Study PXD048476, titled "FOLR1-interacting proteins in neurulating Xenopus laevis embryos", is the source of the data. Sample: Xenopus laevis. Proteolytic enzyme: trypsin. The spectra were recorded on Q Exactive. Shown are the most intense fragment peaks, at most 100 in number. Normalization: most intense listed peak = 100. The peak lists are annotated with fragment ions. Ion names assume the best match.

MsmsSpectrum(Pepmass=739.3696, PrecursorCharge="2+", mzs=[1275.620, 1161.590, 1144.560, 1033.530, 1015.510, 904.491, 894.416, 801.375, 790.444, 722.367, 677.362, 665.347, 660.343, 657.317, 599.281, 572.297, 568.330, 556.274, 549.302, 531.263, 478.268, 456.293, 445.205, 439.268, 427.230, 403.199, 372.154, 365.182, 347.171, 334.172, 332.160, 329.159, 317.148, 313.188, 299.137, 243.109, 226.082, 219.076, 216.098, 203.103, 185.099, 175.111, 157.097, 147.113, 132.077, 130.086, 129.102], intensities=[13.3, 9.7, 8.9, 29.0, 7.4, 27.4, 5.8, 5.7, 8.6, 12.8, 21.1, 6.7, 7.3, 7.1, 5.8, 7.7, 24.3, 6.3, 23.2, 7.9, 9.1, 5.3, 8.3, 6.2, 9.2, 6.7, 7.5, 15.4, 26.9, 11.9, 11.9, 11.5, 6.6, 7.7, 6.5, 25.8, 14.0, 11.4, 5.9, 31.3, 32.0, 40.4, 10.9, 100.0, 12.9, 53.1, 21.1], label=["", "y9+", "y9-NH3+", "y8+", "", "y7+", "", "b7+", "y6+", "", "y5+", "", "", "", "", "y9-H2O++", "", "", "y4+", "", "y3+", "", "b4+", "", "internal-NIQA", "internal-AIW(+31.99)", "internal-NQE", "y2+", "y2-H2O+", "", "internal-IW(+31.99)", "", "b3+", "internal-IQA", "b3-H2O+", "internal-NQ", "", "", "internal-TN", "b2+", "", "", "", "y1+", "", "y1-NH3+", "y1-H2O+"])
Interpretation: TTNQENIQAIW(+31.99)K
Chance of being right: 90%
Formula: C63H100N18O23; Monoisotopic mass: 1476.7209 Da; Mass error: +2.6 ppm; Intensity explained: 65%; Backbone bonds with an ion: 10 of 11; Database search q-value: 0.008; Observed mass: 1476.725 Da